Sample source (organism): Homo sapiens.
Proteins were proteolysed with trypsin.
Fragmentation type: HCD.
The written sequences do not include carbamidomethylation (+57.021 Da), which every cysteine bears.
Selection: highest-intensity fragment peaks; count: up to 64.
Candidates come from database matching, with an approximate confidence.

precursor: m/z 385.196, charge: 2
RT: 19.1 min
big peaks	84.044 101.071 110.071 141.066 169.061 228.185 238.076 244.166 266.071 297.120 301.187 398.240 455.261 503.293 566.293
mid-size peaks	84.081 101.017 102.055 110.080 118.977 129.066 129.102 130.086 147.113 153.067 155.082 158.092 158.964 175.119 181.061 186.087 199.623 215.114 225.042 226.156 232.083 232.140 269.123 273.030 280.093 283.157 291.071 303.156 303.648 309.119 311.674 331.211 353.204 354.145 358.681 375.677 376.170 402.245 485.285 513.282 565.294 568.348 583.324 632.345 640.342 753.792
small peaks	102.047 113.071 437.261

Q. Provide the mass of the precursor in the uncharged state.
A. From (m/z − 1.00728) × 2 we get 768.377 Da.

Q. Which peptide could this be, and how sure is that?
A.
1) EGQGPGPK [almost certain, 99%]

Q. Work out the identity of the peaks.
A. y1+ +K (147.11); y2+ +P (244.17); y3+ +G (301.19); y4+ +P (398.24); y4++ (199.62); y5+ +G (455.26); y6+ +Q (583.32); y7+ +G (640.34); y1-H2O+ (129.10); y1-NH3+ (130.09); y2-H2O+ (226.16); y6-NH3+ (566.29); b2-H2O+ (169.06); b3-H2O+ (297.12); a1+ (102.06); imm(E-H2O) (84.04); imm(K-NH3) (84.08); imm(Q) (101.07)

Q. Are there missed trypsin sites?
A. Zero.